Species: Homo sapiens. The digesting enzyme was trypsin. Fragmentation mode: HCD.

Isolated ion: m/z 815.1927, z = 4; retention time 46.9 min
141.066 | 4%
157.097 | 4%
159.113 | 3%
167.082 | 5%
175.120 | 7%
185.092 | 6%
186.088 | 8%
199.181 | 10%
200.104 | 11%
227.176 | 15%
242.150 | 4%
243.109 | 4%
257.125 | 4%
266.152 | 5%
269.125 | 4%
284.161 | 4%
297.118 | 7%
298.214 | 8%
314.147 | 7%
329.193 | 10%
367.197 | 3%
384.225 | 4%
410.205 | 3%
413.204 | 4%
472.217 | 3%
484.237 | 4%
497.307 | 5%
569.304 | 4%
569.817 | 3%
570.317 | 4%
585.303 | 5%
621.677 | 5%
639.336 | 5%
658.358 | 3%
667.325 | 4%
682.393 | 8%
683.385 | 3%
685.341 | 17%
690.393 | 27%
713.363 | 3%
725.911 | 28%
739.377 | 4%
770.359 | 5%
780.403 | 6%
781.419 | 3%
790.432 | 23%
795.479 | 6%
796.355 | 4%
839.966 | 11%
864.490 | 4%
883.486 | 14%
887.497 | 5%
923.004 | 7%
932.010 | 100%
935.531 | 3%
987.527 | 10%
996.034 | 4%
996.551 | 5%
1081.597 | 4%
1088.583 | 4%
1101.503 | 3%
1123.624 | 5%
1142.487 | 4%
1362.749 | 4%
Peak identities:
* 175.120 = y1 +R
* 790.432 = y7
* 887.497 = y8 +P
* 690.393 = y13^2
* 725.911 = y14^2 +A
* 839.966 = y16^2 +VE
* 883.486 = y17^2 +S
* 932.010 = y18^2 +P
* 621.677 = y18^3
* 996.034 = y19^2 +Q
* 1088.583 = y22^2 +GGA
* 227.176 = b2 +IL
* 298.214 = b3 +A
* 497.307 = b5 +AQ
* 682.393 = b7 +GQ
* 795.479 = b8 +L
* 1081.597 = b11 +SAQ
* 1123.624 = y10-NH3
* 1362.749 = y13-NH3
* 781.419 = y15-H2O^2
* 923.004 = y18-H2O^2
* 987.527 = y19-NH3^2
* 864.490 = b9-H2O
* 935.531 = b10-H2O
* 199.181 = a2
* 157.097 = PS-CO internal
* 167.082 = PS-H2O internal
* 185.092 = PS internal
* 186.088 = QG internal
* 200.104 = AQ internal
* 242.150 = QL internal
* 243.109 = QGG internal
* 257.125 = AQG internal
* 266.152 = PSV-H2O internal
* 284.161 = PSV internal
* 314.147 = QGQ internal
* 384.225 = LAAQ internal
* 413.204 = PSVE internal
What it could be: {"ILAAQGQLSAQGGAQPSVEAPAAPRPTATQLTR selected as M+1": 0.90}
PTMs: none
Theoretical neutral mass: 3255.7324 Da
Explained intensity: 76%
Bond coverage: 15 of 32
Source protein: Mitochondrial glutamate carrier 1 (SLC25A22, Q9H936)
Observed mass: 3256.742 Da (M+1 peak)
Stretches of unproven order: A4-Q5, G6-Q7, S9-Q11, G12-A14, V18-E19, P21-R25, T27-T32